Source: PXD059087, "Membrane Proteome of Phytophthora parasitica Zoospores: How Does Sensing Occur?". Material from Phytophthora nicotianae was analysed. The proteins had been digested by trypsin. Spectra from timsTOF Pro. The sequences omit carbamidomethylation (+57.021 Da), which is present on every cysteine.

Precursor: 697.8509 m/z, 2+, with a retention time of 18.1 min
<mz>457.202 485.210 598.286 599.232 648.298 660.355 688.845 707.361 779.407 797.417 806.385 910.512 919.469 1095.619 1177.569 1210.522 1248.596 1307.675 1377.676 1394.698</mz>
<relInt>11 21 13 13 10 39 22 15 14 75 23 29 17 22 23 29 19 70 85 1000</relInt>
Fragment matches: 660.355 (y6); 797.417 (y7 +H); 910.512 (y8 +L); 1307.675 (y12); 485.210 (b5); 598.286 (b6 +L); 806.385 (b8 +HA); 919.469 (b9 +I); 1177.569 (b11 +EE); 1248.596 (b12 +A); 779.407 (y7-H2O); 688.845 (prec-H2O++); 1394.698 (prec)
What it could be:
- SPDNALHAIEEAK (99%)
Theoretical neutral mass: 1393.6838 Da
Precursor mass error: +2.5 ppm
Bonds covered: 8 of 12
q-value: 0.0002
Observed mass: 1393.687 Da
Residues the ladder does not order: P2-A5